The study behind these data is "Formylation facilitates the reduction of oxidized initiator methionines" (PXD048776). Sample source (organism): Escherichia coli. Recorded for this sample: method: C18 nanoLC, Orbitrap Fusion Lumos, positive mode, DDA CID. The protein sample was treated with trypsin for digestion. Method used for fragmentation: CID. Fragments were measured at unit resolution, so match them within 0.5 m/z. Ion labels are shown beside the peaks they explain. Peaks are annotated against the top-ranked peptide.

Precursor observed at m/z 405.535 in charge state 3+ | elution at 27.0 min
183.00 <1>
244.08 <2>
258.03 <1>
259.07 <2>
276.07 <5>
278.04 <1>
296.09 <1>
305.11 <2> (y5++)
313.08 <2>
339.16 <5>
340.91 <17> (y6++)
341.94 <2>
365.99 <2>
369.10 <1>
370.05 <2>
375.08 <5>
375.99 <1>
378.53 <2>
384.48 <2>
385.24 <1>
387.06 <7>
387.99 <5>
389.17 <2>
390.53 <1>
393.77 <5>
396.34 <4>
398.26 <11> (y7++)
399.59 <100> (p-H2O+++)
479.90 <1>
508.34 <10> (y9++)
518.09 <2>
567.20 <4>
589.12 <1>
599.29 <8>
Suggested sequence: QAGYDASHPLR (prob. 0.99)
PTMs: none
Theoretical neutral mass: 1213.5840 Da
Cleavages seen: 4 of 10
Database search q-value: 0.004
Protein: Probable deoxycholate-binding periplasmic protein YgiS (ygiS, Q46863)
Position in protein: 368-378
Measured neutral mass: 1213.583 Da
Stretches of unproven order: Q1-A2, G3-Y4, S7-R11